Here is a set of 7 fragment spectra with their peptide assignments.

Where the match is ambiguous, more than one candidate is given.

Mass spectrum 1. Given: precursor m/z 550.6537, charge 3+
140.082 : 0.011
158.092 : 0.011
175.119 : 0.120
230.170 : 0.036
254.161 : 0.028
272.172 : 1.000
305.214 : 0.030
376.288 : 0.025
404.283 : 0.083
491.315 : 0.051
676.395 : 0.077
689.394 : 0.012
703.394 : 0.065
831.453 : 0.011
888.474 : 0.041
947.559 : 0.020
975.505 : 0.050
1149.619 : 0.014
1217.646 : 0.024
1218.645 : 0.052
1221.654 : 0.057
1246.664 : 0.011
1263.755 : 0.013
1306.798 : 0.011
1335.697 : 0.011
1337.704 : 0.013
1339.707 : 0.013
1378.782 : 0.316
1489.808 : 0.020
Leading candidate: [+304.2071]-VSPDGAK[+304.2071]DPR, 99%
What each peak is:
158.092 y1-NH3
175.119 y1
254.161 y2-H2O
272.172 y2
305.214 tag ion
376.288 a1
404.283 b1
491.315 b2
676.395 int. DGAK[+304.2071]
703.394 b4
831.453 b6
888.474 int. PDGAK[+304.2071]D
947.559 y6
1246.664 y9
1263.755 b7
1378.782 b8

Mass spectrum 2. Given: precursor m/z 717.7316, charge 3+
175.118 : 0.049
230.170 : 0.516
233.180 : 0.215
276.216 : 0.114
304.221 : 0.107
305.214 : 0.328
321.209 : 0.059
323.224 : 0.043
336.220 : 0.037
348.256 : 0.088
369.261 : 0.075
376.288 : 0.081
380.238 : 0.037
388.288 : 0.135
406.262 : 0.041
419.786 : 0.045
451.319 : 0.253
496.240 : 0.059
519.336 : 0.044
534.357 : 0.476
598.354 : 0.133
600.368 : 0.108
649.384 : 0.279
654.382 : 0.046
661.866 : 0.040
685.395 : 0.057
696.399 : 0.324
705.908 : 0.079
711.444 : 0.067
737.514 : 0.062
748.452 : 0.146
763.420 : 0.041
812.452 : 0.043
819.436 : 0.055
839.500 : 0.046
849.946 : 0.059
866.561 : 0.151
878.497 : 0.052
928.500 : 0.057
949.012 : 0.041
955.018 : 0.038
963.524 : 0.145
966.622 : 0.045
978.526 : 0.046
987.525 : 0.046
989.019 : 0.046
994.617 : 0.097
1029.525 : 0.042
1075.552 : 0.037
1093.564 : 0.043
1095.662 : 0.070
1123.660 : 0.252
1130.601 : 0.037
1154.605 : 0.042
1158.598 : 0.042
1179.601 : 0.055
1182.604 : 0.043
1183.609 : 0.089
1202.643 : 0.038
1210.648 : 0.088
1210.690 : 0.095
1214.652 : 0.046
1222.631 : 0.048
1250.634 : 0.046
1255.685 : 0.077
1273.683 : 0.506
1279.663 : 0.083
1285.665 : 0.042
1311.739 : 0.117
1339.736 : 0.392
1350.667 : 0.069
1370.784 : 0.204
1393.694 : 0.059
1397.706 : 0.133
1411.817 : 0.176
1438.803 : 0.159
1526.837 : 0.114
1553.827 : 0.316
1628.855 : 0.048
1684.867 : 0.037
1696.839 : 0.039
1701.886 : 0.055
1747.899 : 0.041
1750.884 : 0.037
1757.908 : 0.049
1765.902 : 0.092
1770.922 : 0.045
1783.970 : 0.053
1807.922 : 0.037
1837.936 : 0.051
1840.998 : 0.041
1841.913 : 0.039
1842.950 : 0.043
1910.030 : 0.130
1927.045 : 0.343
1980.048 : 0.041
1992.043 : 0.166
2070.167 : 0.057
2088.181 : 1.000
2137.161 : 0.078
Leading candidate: [+304.2071]-K[+304.2071]EQESEVDM[+15.9949]K[+304.2071], 99%
What each peak is:
305.214 tag ion
369.261 b1(2+)
451.319 y1
534.357 y2-CH4SO
598.354 y2
649.384 y3-CH4SO
696.399 precursor-CH4SO(3+)
737.514 b1
748.452 y4-CH4SO
812.452 y4
866.561 b2
966.622 a3
994.617 b3
1093.564 y7-CH4SO
1095.662 a4
1123.660 b4
1210.690 b5
1311.739 a6
1339.736 b6
1350.667 y9-CH4SO
1438.803 b7
1553.827 b8

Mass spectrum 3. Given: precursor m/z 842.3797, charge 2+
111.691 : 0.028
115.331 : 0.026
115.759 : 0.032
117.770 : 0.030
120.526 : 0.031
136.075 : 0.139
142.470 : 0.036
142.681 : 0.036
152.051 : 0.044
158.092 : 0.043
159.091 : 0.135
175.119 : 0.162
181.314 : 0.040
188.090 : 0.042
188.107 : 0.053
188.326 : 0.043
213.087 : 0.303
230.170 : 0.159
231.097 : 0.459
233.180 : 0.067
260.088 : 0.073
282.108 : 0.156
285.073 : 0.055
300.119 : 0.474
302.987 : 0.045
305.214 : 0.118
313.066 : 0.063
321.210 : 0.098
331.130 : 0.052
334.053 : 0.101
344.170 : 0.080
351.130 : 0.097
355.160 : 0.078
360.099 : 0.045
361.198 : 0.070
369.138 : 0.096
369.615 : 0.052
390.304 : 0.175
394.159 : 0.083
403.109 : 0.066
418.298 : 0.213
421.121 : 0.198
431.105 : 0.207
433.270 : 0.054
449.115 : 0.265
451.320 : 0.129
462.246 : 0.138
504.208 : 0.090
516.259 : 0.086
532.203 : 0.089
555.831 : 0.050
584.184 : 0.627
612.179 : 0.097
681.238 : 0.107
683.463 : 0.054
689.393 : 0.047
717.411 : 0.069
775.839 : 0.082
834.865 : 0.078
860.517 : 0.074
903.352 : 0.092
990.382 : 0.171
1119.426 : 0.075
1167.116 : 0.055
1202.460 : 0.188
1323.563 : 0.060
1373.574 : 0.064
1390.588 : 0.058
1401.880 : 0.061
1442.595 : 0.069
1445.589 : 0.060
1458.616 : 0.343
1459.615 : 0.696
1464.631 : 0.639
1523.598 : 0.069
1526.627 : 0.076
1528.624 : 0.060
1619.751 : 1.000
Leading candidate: [+304.2071]-LM[+15.9949]ESYC[+45.9877]ETWR, 90%
What each peak is:
136.075 imm Y
158.092 y1-NH3
159.091 imm W
175.119 y1
305.214 tag ion
344.170 y2-NH3
361.198 y2
390.304 a1
418.298 b1
462.246 y3
717.411 b4-CH4SO
903.352 y6
990.382 y7
1119.426 y8
1202.460 y9-CH4SO
1323.563 b8

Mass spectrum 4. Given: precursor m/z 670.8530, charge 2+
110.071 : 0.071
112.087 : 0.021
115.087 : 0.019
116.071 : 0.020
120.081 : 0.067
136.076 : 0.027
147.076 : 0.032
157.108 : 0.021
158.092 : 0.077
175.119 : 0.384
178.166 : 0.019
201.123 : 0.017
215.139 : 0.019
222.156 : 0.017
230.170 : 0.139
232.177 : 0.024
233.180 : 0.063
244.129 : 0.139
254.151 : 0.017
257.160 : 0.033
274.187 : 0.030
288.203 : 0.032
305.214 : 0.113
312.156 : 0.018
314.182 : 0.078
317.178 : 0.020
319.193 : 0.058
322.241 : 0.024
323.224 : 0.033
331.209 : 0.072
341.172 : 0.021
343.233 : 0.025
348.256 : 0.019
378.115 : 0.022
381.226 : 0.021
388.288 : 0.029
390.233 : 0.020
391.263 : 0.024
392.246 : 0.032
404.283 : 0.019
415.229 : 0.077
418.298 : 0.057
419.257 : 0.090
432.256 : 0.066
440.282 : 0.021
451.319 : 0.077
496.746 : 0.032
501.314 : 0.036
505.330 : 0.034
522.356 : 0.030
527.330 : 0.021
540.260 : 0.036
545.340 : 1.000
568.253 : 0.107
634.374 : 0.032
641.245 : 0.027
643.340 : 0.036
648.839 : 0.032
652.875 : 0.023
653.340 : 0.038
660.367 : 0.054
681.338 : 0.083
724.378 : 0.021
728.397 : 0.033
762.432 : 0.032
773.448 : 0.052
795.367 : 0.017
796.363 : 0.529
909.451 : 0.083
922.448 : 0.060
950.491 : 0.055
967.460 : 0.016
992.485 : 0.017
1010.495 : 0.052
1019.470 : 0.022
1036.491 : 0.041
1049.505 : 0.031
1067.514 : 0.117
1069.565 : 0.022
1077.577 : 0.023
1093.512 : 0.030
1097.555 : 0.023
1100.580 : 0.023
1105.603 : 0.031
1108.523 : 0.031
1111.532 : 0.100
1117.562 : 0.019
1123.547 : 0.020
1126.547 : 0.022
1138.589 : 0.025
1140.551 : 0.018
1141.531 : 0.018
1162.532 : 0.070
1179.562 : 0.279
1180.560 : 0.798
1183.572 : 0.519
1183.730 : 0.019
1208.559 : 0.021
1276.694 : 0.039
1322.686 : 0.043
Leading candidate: [+304.2071]-NC[+45.9877]IDITGVR, 90%
What each peak is:
112.087 imm R-NH3
157.108 y1-H2O
158.092 y1-NH3
175.119 y1
215.139 int. IT
257.160 y2-NH3
274.187 y2
305.214 tag ion
314.182 y3-NH3
331.209 y3
378.115 int. C[+45.9877]ID
391.263 a1
415.229 y4-NH3
419.257 b1
432.256 y4
527.330 y5-H2O
540.260 a2
545.340 y5
568.253 b2
643.340 y6-NH3
653.340 a3
660.367 y6
681.338 b3
773.448 y7
796.363 b4
909.451 b5
922.448 y8
992.485 b6-H2O
1010.495 b6
1049.505 b7-H2O
1067.514 b7

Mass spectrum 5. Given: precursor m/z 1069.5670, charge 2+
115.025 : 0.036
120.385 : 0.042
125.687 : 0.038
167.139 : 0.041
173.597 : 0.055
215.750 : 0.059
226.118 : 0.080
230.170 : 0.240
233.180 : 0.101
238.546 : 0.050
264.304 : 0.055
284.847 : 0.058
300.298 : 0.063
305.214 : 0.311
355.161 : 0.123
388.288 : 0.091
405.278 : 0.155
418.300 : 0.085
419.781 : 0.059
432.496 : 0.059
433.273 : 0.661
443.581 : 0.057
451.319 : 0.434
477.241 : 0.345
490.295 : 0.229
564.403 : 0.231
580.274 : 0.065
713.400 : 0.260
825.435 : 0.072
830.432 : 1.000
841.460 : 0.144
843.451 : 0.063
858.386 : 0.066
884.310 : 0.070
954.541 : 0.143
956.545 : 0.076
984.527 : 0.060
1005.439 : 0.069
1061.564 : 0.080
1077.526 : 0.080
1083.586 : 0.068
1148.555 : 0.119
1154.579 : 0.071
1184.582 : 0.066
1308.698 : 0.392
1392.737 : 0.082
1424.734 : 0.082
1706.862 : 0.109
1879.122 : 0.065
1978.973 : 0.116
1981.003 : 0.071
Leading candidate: [+304.2071]-QGPQDPQELQC[+45.9877]IK[+304.2071], 90%
What each peak is:
226.118 int. PQ
305.214 tag ion
355.161 int. PQE
405.278 a1
433.273 b1
451.319 y1
490.295 b2
564.403 y2
713.400 y3
830.432 b5
841.460 y4
954.541 y5
1083.586 y6
1184.582 b8
1308.698 y8

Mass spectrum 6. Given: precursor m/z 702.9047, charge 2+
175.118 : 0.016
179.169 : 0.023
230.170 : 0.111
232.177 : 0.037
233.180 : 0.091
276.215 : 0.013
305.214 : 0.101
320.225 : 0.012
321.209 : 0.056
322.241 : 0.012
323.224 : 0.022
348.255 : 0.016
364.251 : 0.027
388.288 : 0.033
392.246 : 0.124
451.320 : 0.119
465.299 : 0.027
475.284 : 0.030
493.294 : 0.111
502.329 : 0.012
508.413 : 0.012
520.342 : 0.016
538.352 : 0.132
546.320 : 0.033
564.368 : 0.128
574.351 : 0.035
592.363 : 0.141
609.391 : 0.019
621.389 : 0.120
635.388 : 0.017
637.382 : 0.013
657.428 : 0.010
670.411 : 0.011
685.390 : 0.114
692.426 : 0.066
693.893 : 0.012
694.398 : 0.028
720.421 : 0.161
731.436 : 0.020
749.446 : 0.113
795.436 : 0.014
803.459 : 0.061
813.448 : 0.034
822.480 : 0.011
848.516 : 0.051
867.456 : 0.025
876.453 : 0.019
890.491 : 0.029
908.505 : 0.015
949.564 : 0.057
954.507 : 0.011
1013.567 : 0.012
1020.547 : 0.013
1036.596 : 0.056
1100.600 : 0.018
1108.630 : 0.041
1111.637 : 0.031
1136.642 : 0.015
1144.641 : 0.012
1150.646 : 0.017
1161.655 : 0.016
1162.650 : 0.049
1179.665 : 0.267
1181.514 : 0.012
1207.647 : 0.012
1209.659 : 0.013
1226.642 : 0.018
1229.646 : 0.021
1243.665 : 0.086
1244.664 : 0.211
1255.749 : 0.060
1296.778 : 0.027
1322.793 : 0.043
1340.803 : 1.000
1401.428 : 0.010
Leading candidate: [+304.2071]-STVQM[+15.9949]SK[+304.2071], 99%
What each peak is:
305.214 tag ion
364.251 a1
392.246 b1
451.320 y1
465.299 a2
475.284 b2-H2O
493.294 b2
520.342 y2-H2O
538.352 y2
564.368 a3
574.351 b3-H2O
592.363 b3
621.389 y3-CH4SO
685.390 y3
692.426 a4
693.893 precursor-H2O(2+)
720.421 b4
749.446 y4-CH4SO
795.436 y4-H2O
803.459 b5-CH4SO
813.448 y4
848.516 y5-CH4SO
867.456 b5
890.491 b6-CH4SO
949.564 y6-CH4SO
1013.567 y6

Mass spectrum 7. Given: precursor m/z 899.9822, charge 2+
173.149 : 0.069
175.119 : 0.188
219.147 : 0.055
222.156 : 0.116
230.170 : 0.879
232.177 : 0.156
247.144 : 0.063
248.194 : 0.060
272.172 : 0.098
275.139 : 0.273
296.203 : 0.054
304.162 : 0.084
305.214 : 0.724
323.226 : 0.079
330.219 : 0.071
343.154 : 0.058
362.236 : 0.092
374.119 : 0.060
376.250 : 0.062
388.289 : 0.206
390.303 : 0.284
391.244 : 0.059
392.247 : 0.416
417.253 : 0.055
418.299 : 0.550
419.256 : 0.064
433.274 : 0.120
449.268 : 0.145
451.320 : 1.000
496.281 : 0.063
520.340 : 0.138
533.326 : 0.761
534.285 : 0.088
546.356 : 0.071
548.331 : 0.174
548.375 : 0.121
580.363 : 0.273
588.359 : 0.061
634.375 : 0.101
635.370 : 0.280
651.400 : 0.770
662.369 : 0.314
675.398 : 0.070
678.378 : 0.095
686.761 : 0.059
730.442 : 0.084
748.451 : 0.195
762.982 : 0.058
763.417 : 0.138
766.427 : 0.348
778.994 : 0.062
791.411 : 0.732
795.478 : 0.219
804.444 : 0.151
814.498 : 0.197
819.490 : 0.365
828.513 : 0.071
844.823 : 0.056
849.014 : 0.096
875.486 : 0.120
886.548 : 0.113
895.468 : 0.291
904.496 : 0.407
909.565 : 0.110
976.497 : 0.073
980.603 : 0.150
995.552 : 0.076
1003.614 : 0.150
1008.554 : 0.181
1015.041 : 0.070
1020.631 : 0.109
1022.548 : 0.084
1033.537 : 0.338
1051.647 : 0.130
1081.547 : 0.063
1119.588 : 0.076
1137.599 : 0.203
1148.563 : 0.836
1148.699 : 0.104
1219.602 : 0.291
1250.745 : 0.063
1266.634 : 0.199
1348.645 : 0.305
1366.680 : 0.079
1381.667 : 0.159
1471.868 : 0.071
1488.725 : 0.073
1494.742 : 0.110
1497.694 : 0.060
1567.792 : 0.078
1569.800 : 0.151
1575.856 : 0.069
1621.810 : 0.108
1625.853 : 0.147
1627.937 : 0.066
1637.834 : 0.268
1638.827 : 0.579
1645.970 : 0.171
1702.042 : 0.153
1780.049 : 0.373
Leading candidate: [+304.2071]-LDEELEDAEK[+304.2071], 99%
What each peak is:
305.214 tag ion
374.119 int. DEE
390.303 a1
418.299 b1
451.320 y1
533.326 b2
580.363 y2
634.375 a3
651.400 y3
662.369 b3
763.417 a4
766.427 y4
791.411 b4
895.468 y5
904.496 b5
1008.554 y6
1033.537 b6
1119.588 y7-H2O
1137.599 y7
1148.563 b7
1219.602 b8
1266.634 y8
1348.645 b9
1381.667 y9

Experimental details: The sample was obtained from Mus musculus. The proteins underwent trypsin digestion. The measurements were made on Orbitrap Fusion Lumos.